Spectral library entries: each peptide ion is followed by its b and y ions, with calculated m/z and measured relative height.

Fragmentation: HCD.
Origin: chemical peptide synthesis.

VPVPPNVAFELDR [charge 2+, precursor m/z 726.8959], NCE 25
175.119 = 1.9 y1
197.128 = 12.7 b2
290.146 = 0.2 y2
296.197 = 7.9 b3
393.250 = 2.0 b4
403.230 = 0.6 y3
482.248 = 0.1 y8^2
490.302 = 0.1 b5
530.775 = 1.8 y9^2
532.273 = 0.3 y4
579.301 = 100.0 y10^2
604.345 = 0.2 b6
628.835 = 3.7 y11^2
677.362 = 5.0 y12^2
679.341 = 0.7 y5
703.414 = 0.4 b7
750.378 = 1.4 y6
774.451 = 0.2 b8
849.446 = 0.6 y7
921.519 = 0.1 b9
963.489 = 0.5 y8
1050.562 = 0.3 b10
1060.542 = 5.2 y9
1157.595 = 18.9 y10
1163.646 = 0.1 b11
1256.663 = 3.6 y11
1278.673 = 0.7 b12
1353.716 = 0.3 y12

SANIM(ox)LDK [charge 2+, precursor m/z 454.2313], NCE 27
147.113 = 7.7 y1
159.076 = 49.6 b2
262.140 = 10.5 y2
273.119 = 10.3 b3
318.175 = 2.0 y5^2
375.224 = 9.3 y3
386.203 = 3.1 b4
410.715 = 4.6 y7^2
522.259 = 33.9 y4
533.239 = 2.7 b5
635.343 = 31.3 y5
646.323 = 4.6 b6
749.386 = 100.0 y6
761.350 = 2.2 b7
820.423 = 8.7 y7

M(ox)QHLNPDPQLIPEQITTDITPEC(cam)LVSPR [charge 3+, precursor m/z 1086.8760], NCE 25
175.119 = 1.9 y1
272.172 = 17.3 y2
359.204 = 45.4 y3
413.160 = 2.7 b3
458.272 = 7.9 y4
475.213 = 5.1 b8^2
479.245 = 10.3 y8^2
526.244 = 5.0 b4
529.769 = 7.0 y9^2
539.243 = 51.5 b9^2
571.356 = 2.8 y5
595.785 = 80.9 b10^2
640.287 = 20.9 b5
643.824 = 4.4 y11^2
652.327 = 27.9 b11^2
700.853 = 3.0 b12^2
731.387 = 5.0 y6
801.414 = 2.2 y14^2
829.404 = 9.2 b14^2
852.367 = 30.0 b7
860.429 = 2.4 y7
865.443 = 3.2 y15^2
885.946 = 15.5 b15^2
936.470 = 7.4 b16^2
949.420 = 2.6 b8
957.482 = 89.7 y8
978.491 = 54.8 y17^2
986.993 = 2.8 b17^2
1035.033 = 5.3 y18^2
1044.507 = 9.3 b18^2
1058.530 = 63.1 y9
1077.478 = 9.8 b9
1101.049 = 5.3 b19^2
1151.573 = 6.8 b20^2
1171.614 = 20.8 y10
1190.562 = 16.7 b10
1286.641 = 19.4 y11
1303.646 = 100.0 b11
1387.689 = 17.4 y12
1488.736 = 27.6 y13
1601.820 = 6.0 y14
1955.974 = 12.1 y17

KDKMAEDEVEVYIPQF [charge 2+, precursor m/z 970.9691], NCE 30
166.086 = 0.9 y1
244.129 = 2.0 b2
294.145 = 7.4 y2
372.224 = 1.1 b3
391.198 = 100.0 y3
503.265 = 1.0 b4
504.282 = 4.9 y4
523.745 = 0.9 b9^2
574.302 = 1.5 b5
588.266 = 3.4 b10^2
637.800 = 4.7 b11^2
703.344 = 1.9 b6
719.332 = 3.8 b12^2
775.874 = 2.2 b13^2
818.371 = 2.2 b7
824.400 = 0.6 b14^2
888.430 = 0.8 b15^2
947.414 = 2.4 b8
1046.482 = 4.8 b9
1175.525 = 4.5 b10
1274.593 = 7.0 b11
1437.657 = 6.6 b12
1438.674 = 2.5 y12
1550.741 = 9.4 b13

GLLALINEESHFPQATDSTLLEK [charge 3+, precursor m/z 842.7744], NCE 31
147.113 = 12.3 y1
171.113 = 25.1 b2
276.155 = 20.3 y2
284.197 = 75.5 b3
355.234 = 100.0 b4
389.239 = 21.9 y3
468.318 = 45.4 b5
502.324 = 10.5 y4
581.402 = 6.9 b6
589.314 = 5.0 b11^2
601.817 = 23.5 y11^2
603.371 = 3.9 y5
675.351 = 7.8 y12^2
690.403 = 17.1 y6
743.880 = 7.0 y13^2
787.396 = 8.3 y14^2
805.430 = 10.9 y7
851.918 = 9.1 y15^2
906.478 = 13.9 y8
916.439 = 10.7 y16^2
973.461 = 59.1 y17^2
977.515 = 19.0 y9
1013.000 = 2.2 b19^2
1030.003 = 60.8 y18^2
1069.542 = 1.7 b20^2
1086.545 = 36.9 y19^2
1105.573 = 4.7 y10
1122.063 = 28.7 y20^2
1177.621 = 2.5 b11
1178.605 = 5.6 y21^2
1202.626 = 82.5 y11
1324.690 = 4.4 b12
1349.695 = 18.7 y12
1486.754 = 4.3 y13
1573.786 = 3.5 y14

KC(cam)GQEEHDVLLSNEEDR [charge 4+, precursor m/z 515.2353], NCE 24
175.119 = 8.1 y1
290.146 = 12.3 y2
331.641 = 5.4 y5^2
375.157 = 5.9 y6^2
419.188 = 22.7 y3
466.222 = 2.2 b12^3
492.696 = 5.8 b8^2
504.237 = 5.3 b13^3
542.230 = 40.8 b9^2
547.251 = 1.6 b14^3
548.231 = 20.2 y4
595.288 = 1.6 y10^2
598.772 = 100.0 b10^2
655.314 = 36.2 b11^2
662.274 = 14.7 y5
698.830 = 9.1 b12^2
749.306 = 10.4 y6
755.851 = 5.8 b13^2